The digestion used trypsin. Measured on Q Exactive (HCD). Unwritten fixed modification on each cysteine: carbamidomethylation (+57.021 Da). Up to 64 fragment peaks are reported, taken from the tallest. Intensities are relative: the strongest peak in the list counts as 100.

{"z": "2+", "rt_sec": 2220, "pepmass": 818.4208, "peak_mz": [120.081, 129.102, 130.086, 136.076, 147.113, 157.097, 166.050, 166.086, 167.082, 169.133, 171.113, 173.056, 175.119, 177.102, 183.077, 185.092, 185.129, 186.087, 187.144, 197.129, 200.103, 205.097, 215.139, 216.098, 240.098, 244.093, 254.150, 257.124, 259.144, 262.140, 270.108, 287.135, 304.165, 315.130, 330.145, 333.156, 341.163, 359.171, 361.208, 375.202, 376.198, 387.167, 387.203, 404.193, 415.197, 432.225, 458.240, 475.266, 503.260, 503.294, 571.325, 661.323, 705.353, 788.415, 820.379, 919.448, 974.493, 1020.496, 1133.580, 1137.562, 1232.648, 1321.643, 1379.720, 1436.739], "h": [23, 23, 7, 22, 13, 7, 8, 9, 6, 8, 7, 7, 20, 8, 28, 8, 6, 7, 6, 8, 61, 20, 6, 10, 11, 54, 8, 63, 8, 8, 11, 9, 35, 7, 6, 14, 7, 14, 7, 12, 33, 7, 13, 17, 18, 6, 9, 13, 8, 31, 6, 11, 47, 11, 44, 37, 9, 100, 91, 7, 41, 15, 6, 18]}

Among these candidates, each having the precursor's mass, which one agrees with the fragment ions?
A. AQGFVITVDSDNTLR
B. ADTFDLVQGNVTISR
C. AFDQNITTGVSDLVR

A (AQGFVITVDSDNTLR).

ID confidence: 0.99
Assignments:
175.119 → y1
503.294 → y4
705.353 → y6
820.379 → y7
919.448 → y8
1020.496 → y9
1133.580 → y10
1232.648 → y11
1379.720 → y12
1436.739 → y13
200.103 → b2
257.124 → b3
404.193 → b4
503.260 → b5
183.077 → b2-NH3
240.098 → b3-NH3
387.167 → b4-NH3
376.198 → a4
475.266 → a5
177.102 → internal GF-CO
186.087 → internal QG
187.144 → internal IT-CO
197.129 → internal IT-H2O
205.097 → internal GF
215.139 → internal IT
216.098 → internal NT
304.165 → internal GFV
333.156 → internal QGF
432.225 → internal QGFV
120.081 → imm. F